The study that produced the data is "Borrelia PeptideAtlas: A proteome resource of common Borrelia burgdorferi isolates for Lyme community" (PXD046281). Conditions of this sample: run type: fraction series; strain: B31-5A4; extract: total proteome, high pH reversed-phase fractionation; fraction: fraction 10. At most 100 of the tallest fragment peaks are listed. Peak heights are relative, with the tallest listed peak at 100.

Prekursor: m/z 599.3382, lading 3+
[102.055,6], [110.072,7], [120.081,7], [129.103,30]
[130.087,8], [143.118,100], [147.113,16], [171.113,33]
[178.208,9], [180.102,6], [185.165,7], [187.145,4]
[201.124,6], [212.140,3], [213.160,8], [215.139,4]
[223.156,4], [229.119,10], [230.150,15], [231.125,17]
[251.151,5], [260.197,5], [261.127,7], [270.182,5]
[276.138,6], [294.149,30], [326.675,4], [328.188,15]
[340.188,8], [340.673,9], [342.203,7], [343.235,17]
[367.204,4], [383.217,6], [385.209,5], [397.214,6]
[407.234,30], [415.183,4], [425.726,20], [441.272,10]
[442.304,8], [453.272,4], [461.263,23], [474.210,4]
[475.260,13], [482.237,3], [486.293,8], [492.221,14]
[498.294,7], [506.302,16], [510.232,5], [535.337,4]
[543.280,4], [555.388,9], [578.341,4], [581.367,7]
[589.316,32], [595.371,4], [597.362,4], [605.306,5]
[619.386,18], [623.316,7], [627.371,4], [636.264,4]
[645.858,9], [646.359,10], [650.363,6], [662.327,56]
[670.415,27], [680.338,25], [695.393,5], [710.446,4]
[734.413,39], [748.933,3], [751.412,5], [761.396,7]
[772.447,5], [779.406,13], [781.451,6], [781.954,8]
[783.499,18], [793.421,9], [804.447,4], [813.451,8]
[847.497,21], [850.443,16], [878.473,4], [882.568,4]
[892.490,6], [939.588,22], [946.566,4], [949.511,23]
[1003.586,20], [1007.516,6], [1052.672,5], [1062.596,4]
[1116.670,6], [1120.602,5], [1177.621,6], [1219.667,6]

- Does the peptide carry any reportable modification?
  Yes (oxidation on M15).

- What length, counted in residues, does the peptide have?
  16 residues long.

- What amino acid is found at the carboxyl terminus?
  K (lysine).

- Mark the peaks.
  - y1, 147.113
- y2, 294.149
- y3, 407.234
- y4, 506.302
- y5, 619.386
- y6, 734.413
- y7, 847.497
- y8, 946.566
- y9, 1003.586
- y10, 1116.670
- y11 2+, 627.371
- y13 2+, 748.933
- y14 2+, 813.451
- b2, 171.113
- b4, 415.183
- b5, 543.280
- b6, 680.338
- b6 2+, 340.673
- b7, 793.421
- b7 2+, 397.214
- b8, 850.443
- b8 2+, 425.726
- b9, 949.511
- b9 2+, 475.260
- b10, 1062.596
- b11, 1177.621
- b11 2+, 589.316
- b12 2+, 645.858
- b13 2+, 695.393
- y1-H2O, 129.103
- y1-NH3, 130.087
- y2-CH4SO, 230.150
- y2-H2O, 276.138
- y3-CH4SO, 343.235
- y4-CH4SO, 442.304
- y5-CH4SO, 555.388
- y6-CH4SO, 670.415
- y7-CH4SO, 783.499
- y8-CH4SO, 882.568
- y9-CH4SO, 939.588
- y10-CH4SO, 1052.672
- y11-CH4SO 2+, 595.371
- y14-CH4SO 2+, 781.451
- y14-H2O 2+, 804.447
- b6-H2O, 662.327
- a2, 143.118
- internal VI-CO, 185.165
- internal ID-CO, 201.124
- internal VI, 213.160
- internal HI-CO, 223.156
- internal ID, 229.119
- internal HI, 251.151
- internal LM[Oxidation], 261.127
- internal IGV, 270.182
- internal VID, 328.188
- internal IDL, 342.203
- internal GVID, 385.209
- internal VIDL, 441.272
- internal EDKH, 510.232
- imm(E), 102.055
- imm(H), 110.072
- b12 2+ 13C, 646.359
- y14-CH4SO 2+ 13C, 781.954

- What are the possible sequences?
  GLEDKHIGVIDLVLM[Oxidation]K
Posterior probability: 99%

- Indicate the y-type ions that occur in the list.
  y1, y2, y3, y4, y5, y6, y7, y8, y9, y10, y11, y13 and y14.

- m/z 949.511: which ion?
  m/z 949.511, ion b9, the first 9 residues (GLEDKHIGV), charge 1+.

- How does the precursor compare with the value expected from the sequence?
  Theoretical m/z 599.3377; mass error +0.8 ppm.